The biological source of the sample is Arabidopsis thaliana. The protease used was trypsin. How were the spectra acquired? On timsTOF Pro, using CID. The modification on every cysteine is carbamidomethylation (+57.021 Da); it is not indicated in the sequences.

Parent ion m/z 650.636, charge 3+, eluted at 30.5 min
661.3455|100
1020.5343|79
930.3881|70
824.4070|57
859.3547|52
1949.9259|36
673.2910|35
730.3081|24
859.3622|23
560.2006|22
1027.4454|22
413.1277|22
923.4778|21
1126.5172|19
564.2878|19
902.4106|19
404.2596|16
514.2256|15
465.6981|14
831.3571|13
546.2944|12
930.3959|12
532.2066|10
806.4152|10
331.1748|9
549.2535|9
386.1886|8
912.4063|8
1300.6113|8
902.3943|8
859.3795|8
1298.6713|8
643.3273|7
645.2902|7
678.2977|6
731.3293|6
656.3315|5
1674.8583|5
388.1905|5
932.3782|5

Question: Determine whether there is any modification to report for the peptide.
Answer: No modification to report.

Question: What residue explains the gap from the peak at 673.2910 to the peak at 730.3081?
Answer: The gap comes to 57.0171. The residue that fits is glycine (G), residue mass 57.0215.

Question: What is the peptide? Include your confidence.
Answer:
1. CDHFLGEAPVYPCKEK, 99%

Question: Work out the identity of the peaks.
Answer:
y5^2+ 331.17
int(PCK) 386.19
y3 404.26
b3 413.13
b8^2+ 465.70
b9^2+ 514.23
a4 532.21
y9^2+ 546.29
int(YPCK) 549.25
b4 560.20
y4 564.29
y5-H2O 643.33
b11^2+ 645.29
y5 661.35
b5 673.29
b6 730.31
y6 824.41
a7 831.36
b7 859.35
a8 902.39
b15^2+ 902.41
y7 923.48
b8 930.39
y8 1020.53
b9 1027.45
b10 1126.52
y14 1674.86
precursor 1949.93

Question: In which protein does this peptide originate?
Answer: Defensin-like protein 204 (At3g05727, Q56XB0), residues 31 to 46; number of other genes with the same peptide: 1.